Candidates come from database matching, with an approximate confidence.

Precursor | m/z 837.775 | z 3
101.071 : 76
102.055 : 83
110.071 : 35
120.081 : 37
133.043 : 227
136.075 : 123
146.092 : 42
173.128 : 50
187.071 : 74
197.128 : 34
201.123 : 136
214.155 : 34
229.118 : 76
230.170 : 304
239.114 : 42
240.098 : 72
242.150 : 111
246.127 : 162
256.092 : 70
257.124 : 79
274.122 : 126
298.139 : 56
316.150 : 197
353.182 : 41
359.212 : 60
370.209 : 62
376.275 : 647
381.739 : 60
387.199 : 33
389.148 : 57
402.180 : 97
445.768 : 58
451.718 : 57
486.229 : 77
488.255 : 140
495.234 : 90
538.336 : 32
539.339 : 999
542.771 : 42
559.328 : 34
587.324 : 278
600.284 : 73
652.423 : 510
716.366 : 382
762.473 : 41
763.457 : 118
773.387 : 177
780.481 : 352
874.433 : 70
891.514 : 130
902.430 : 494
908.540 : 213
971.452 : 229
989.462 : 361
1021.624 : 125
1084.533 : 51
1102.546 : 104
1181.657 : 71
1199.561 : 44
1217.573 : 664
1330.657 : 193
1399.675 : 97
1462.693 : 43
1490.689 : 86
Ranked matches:
#1 [+229.1629]-EEVEGESLDLC[+57.0215]LQQLYK[+229.1629] (confidence 99%)
Modified residues: a TMT 6/10/11-plex tag on the N-terminus, carbamidomethylation on C11 and a TMT 6/10/11-plex tag on K17
Elemental formula: C104[13C]8H181N23[15N]2O37S
Calculated mass: 2510.2980 Da
Bonds covered: 16 of 16
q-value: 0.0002
Precursor neutral mass: 2510.303 Da
Matched peaks:
ion	m/z
imm. Q	101.071
imm. E	102.055
imm. C(cam)	133.043
imm. Y	136.075
int SL-CO	173.128
int EG	187.071
int SL	201.123
int LQ-CO	214.155
int EV	229.118
tag ion	230.170
int LQ	242.150
int LC[+57.0215]-CO	246.127
int QQ	257.124
int LC[+57.0215]	274.122
int SLD-H2O	298.139
int SLD	316.150
b1	359.212
int LQQ	370.209
y1	376.275
int DLC[+57.0215]	389.148
int C[+57.0215]LQ	402.180
b2	488.255
y2	539.339
a3	559.328
b3	587.324
y3	652.423
b4	716.366
y4-H2O	762.473
y4-NH3	763.457
b5	773.387
y4	780.481
a6	874.433
y5-NH3	891.514
b6	902.430
y5	908.540
b7-H2O	971.452
b7	989.462
y6	1021.624
b8-H2O	1084.533
b8	1102.546
y7	1181.657
b9-H2O	1199.561
b9	1217.573
b10	1330.657
a11	1462.693
b11	1490.689

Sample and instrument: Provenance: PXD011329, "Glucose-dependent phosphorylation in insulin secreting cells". Taxon: Rattus norvegicus. Recorded for this sample: strain: INS-1E; material: cell lysate; medium: Krebs-Ringer bicarbonate HEPES buffer; extract: TiO2 phosphopeptide-enriched; multiplexed conditions: high glucose 16.7 mM and low glucose 2.5 mM at 5, 30 and 60 min. The protein sample was treated with trypsin for digestion. The mass spectrometer was LTQ Orbitrap Elite.